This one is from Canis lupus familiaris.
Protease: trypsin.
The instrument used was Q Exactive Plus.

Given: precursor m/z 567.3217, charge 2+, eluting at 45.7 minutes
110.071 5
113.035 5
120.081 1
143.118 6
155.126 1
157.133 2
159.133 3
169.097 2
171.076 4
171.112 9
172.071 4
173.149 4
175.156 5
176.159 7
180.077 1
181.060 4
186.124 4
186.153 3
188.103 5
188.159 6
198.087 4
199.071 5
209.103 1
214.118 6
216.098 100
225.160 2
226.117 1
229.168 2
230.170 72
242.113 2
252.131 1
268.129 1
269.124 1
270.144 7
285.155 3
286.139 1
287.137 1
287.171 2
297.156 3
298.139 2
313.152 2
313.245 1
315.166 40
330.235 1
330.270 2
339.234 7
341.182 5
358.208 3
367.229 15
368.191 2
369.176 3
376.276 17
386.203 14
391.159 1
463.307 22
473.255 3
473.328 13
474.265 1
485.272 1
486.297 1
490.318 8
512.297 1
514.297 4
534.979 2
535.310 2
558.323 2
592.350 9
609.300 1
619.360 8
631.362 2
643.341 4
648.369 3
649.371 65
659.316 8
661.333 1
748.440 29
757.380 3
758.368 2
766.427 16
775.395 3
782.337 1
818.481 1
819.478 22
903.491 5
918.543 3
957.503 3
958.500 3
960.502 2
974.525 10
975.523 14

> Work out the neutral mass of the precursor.
1132.629 Da, the result of (m/z minus 1.00728) times 2.

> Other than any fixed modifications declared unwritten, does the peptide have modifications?
Yes, this peptide carries a TMT 6/10/11-plex tag on K9.

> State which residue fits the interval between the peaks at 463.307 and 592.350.
With a residue mass of 129.043, glutamate (E) matches the gap of 129.043.

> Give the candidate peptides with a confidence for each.
TNVAVGESK(+229.16)
Certainty: almost certain, 99%

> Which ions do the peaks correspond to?
y1 +K(+229.16) = 376.28; y2 +S = 463.31; y3 +E = 592.35; y4 +G = 649.37; y5 +V = 748.44; y6 +A = 819.48; y7 +V = 918.54; b2 +TN = 216.10; b3 +V = 315.17; b4 +A = 386.20; b5 +V = 485.27; b8 +GES = 758.37; y4-H2O = 631.36; b2-H2O = 198.09; b2-NH3 = 199.07; b3-H2O = 297.16; b3-NH3 = 298.14; b4-H2O = 368.19; b4-NH3 = 369.18; a2 = 188.10; a3 = 287.17; a4 = 358.21; internal VA-CO = 143.12; internal VA = 171.11; internal NV-CO = 186.12; internal NV = 214.12; internal VGE-H2O = 268.13; internal NVA = 285.16; internal VGE = 286.14; cleaved tag = 230.17